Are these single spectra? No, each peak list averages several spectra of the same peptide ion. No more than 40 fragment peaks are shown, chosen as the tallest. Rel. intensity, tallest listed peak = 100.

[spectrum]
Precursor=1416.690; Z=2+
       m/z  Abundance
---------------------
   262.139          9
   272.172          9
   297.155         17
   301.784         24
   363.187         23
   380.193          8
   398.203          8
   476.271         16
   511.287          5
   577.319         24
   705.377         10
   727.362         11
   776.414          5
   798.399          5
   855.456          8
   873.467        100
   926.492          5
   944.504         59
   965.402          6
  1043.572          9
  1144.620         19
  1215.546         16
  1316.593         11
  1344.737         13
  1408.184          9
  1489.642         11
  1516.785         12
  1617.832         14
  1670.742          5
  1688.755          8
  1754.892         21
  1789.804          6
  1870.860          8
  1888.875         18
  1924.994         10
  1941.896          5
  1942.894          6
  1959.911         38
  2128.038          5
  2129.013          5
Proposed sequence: SIENFDAMGIHTGDSITVAPAQTLTDK - 0.99
Calculated monoisotopic mass: 2831.3647 Da
Ion assignments: 262.139 y2 | 297.155 int(PAQ) | 363.187 y3 | 398.203 int(PAQT) | 476.271 y4 | 511.287 int(PAQTL) | 577.319 y5 | 705.377 y6 | 776.414 y7 | 855.456 y8-18 | 873.467 y8 | 926.492 y9-18 | 944.504 y9 | 965.402 b9 | 1043.572 y10 | 1144.620 y11 | 1215.546 b11 | 1316.593 b12 | 1344.737 y13 | 1408.184 precursor-17^2 | 1516.785 y15 | 1617.832 y16 | 1670.742 b16-18 | 1688.755 b16 | 1754.892 y17 | 1789.804 b17 | 1870.860 b18-18 | 1888.875 b18 | 1924.994 y19 | 1941.896 b19-18 | 1942.894 b19-17 | 1959.911 b19

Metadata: Sample: Escherichia coli. The experiment used HCD for fragmentation.